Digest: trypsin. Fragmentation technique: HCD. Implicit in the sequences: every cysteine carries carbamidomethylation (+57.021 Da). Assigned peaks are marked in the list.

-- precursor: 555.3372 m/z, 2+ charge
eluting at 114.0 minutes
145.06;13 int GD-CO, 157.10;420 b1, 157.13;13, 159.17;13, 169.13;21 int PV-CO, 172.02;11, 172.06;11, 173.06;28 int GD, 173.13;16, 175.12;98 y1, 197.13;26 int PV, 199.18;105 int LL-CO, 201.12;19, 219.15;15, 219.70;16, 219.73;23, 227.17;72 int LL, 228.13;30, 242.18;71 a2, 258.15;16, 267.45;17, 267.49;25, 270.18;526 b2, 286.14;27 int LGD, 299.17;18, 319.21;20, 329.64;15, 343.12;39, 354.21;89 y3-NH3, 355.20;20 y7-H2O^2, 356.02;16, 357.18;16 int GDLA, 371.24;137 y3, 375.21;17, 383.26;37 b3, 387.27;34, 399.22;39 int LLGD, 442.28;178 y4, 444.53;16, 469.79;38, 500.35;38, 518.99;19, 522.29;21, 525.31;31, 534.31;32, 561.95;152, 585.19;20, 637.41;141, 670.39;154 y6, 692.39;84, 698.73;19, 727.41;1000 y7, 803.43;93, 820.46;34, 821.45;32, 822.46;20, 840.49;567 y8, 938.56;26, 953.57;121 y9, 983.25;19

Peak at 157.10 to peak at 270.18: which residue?
Observed difference: 113.08. Matching residue: leucine or isoleucine (L/I). Residue mass: 113.08.

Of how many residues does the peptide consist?
Residue count: 10.

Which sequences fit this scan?
[Carbamyl]-LLLGDLAPVR, 99%

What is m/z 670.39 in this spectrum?
m/z: 670.39 | Ion: y6 | Description: the last 6 residues (DLAPVR), charge 1+

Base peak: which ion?
Peak at m/z 727.41, assigned y7: the last 7 residues (GDLAPVR), charge 1+.